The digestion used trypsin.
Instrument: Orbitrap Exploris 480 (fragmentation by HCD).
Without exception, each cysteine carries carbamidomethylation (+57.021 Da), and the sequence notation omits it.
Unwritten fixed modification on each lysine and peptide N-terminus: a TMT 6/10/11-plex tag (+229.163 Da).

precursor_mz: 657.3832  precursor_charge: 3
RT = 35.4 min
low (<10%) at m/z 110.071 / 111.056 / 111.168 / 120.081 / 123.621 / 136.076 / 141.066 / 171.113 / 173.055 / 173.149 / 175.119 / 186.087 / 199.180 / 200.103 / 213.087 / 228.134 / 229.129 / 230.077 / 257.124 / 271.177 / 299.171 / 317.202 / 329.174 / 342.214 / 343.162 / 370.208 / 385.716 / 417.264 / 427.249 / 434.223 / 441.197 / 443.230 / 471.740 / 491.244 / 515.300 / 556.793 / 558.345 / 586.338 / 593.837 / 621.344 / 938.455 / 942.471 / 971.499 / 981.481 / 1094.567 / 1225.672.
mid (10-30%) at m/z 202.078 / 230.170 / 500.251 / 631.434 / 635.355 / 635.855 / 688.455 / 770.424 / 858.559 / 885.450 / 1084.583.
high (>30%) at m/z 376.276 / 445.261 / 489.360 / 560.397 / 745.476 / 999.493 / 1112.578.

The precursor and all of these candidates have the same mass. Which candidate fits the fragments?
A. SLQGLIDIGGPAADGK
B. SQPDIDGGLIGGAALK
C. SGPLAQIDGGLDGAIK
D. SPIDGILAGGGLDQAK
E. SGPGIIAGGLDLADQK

(B)
How many b and y ions does each candidate match? 3 for A, 15 for B, 4 for C, 2 for D and 2 for E.

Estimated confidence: 99%
Ion assignments: 999.493 is b8 | 745.476 is y6 | 376.276 is y1 | 1112.578 is b9 | 489.360 is y2 | 560.397 is y3 | 445.261 is b2 | 688.455 is y5 | 230.170 is whole tag | 885.450 is b6 | 1084.583 is a9 | 631.434 is y4 | 858.559 is y7 | 770.424 is b5 | 228.134 is internal GGL | 186.087 is internal GGA | 230.077 is internal DGG | 257.124 is internal GGAA | 981.481 is b8-H2O | 942.471 is b7 | 971.499 is a8 | 171.113 is internal GL | 1094.567 is b9-H2O | 213.087 is internal PD | 317.202 is b1 | 441.197 is internal PDID | 343.162 is internal IDGG | 1225.672 is b10 | 173.055 is internal DG | 200.103 is internal GAA | 417.264 is a2 | 299.171 is internal IGGA | 427.249 is b2-H2O